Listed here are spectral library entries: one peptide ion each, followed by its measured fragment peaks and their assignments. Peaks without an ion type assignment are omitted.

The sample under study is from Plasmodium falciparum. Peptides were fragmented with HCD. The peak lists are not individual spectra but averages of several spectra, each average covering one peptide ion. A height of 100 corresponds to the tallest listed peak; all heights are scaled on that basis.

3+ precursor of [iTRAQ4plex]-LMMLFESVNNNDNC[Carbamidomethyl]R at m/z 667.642
102.055 21 imm. E
145.109 9 whole tag
158.093 5 y1-17
175.120 18 y1
229.094 7 int. NN
230.078 6 int. ND
230.199 4 a1
258.195 13 b1
277.119 9 int. FE
318.125 7 y2-17
335.151 18 y2
389.236 37 b2
432.168 7 y3-17
449.194 35 y3
492.282 21 a3
520.277 100 b3
564.221 17 y4
605.367 16 a4
633.362 92 b4
661.239 6 y5-17
678.265 17 y5
752.436 7 a5
775.282 7 y6-17
776.275 5 y6-17 M+1
780.431 24 b5
792.308 20 y6
889.325 15 y7-17
890.317 14 y7-17 M+1
906.352 32 y7
909.474 12 b6
978.496 14 b7-18
996.506 5 b7
Estimated confidence: almost certain

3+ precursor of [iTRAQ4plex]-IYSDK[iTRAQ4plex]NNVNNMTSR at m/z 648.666
145.109 22 whole tag
158.092 6 y1-17
175.118 5 y1
230.198 4 a1
258.193 5 b1
363.198 10 y3
387.246 4 int. K[iTRAQ4plex]N
448.260 8 b5(2+)
490.279 6 b3-18
494.239 18 y4
501.290 4 int. K[iTRAQ4plex]NN
505.281 21 b6(2+)
562.302 63 b7(2+)
591.255 5 y5-17
605.305 6 b4-18
608.281 24 y5
611.837 21 b8(2+)
623.315 51 b4
642.660 18 precursor-18(3+)
642.992 99 precursor-17(3+)
652.333 5 y10-18(2+)
652.829 16 y10-17(2+)
660.342 7 b9-17(2+)
661.341 100 y10(2+)
668.858 21 b9(2+)
705.302 7 y6-17
717.367 5 b10-17(2+)
718.851 10 y11(2+)
722.325 48 y6
725.881 7 b10(2+)
762.370 20 y12(2+)
791.400 4 b11(2+)
821.390 12 y7
834.896 5 y13-18(2+)
835.390 11 y13-17(2+)
843.901 70 y13(2+)
935.433 8 y8
1049.481 4 y9
Estimated confidence: almost certain

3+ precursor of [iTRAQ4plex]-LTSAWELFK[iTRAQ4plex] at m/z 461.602
145.108 22 whole tag
159.092 67 imm. W
219.646 2 y2(2+)
230.199 7 a1
258.194 13 b1
291.216 100 y1
359.242 7 b2
418.280 4 a3
428.264 22 b3-18
438.285 82 y2
446.275 21 b3
489.318 8 a4
499.302 39 b4-18
517.312 31 b4
551.370 23 y3
662.403 6 y4-18
675.396 6 a5
680.412 5 y4
703.387 7 b5
832.435 7 b6
Estimated confidence: almost certain

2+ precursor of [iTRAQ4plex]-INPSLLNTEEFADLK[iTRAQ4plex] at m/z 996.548
145.109 25 whole tag
167.082 6 int. PS-18
185.092 3 int. PS
212.103 4 int. NP
230.198 6 a1
258.194 9 b1
274.188 3 y1-17
280.165 3 int. PSL-18
281.125 4 int. NPS-18
291.215 47 y1
298.177 3 int. PSL
299.137 3 int. NPS
372.237 21 b2
404.299 100 y2
469.290 5 b3
519.327 17 y3
525.304 4 int. PSLLN
528.326 4 a4
538.312 16 b4-18
556.322 21 b4
590.364 14 y4
651.396 19 b5-18
737.434 13 y5
782.490 9 b6
848.464 3 y6-18
866.478 7 y6
896.535 4 b7
1096.568 5 y8
1210.610 6 y9
1211.612 6 y9 M+1
Estimated confidence: almost certain